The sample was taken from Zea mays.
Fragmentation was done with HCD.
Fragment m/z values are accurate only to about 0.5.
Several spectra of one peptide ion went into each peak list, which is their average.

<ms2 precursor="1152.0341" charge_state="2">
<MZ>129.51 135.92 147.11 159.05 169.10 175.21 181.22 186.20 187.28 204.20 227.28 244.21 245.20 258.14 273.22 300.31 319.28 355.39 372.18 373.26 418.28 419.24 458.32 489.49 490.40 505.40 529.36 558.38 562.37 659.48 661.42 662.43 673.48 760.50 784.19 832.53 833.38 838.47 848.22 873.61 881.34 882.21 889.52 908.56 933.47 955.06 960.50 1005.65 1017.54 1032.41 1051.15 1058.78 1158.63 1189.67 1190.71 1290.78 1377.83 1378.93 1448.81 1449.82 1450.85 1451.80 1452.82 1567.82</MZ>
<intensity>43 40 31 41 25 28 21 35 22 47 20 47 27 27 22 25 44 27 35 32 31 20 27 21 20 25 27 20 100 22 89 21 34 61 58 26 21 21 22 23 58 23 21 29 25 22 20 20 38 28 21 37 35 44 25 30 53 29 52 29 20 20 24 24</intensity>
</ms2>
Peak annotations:
y1 +K	147.11
y2 +G	204.20
y3 +D	319.28
y4 +V	418.28
y5 +S	505.40
y6 +G	562.37
y7 +V	661.42
y8 +V	760.50
y9 +I	873.61
y10 +S	960.50
y11 +G	1017.54
y13 +GD	1189.67
y14 +T	1290.78
y15 +S	1377.83
y16 +A	1448.81
b2 +GT	159.05
b3 +N	273.22
y2-H2O	186.20
y19-H2O(2+)	933.47
b7-NH3	838.47
b8-H2O	908.56
y7 M+1	662.43
y13 M+1	1190.71
y15 M+1	1378.93
y16 M+1	1449.82
Ranking:
#1 GTNFQC(cam)FASTGDGSIVVGSVDGK (99%)
Mods: carbamidomethylation on C6 | Bonds covered: 17 of 22 | Residues the ladder does not order: G1-T2, F4-F7, G11-D12